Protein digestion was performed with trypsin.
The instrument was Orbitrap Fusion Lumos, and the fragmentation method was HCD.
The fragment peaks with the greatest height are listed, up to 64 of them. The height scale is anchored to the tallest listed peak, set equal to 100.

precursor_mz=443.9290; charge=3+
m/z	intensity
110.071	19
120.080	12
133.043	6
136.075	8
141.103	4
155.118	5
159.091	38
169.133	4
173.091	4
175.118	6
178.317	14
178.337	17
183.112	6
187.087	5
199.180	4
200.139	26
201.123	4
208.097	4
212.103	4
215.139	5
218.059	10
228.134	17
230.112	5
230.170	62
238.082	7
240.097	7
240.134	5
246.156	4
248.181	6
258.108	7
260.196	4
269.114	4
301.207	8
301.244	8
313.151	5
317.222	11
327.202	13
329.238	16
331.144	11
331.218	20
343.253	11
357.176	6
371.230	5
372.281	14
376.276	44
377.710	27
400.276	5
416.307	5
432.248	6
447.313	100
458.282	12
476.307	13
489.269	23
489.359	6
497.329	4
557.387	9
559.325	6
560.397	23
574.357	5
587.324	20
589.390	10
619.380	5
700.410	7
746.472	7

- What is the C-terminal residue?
  K = lysine.

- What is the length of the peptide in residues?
  The peptide has 9 residues.

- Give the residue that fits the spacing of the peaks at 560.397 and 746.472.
  The interval measures 186.075 and matches tryptophan (W), residue mass 186.079.

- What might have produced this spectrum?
  #1 NLVQEWLAK(+229.16) - 0.99

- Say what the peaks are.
  447.313 [y2]; 230.170 [tag ion]; 376.276 [y1]; 159.091 [immonium W]; 200.139 [a2]; 560.397 [y3]; 228.134 [b2]; 327.202 [b3]; 746.472 [y4]; 357.176 [int VQE]

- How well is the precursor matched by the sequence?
  Compared with the calculated m/z (443.9291), the error amounts to -0.3 ppm.

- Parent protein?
  Alkaline phosphatase, placental type (ALPP, P05187), residues 254 to 262 (not unique: other genes encoding it, 2).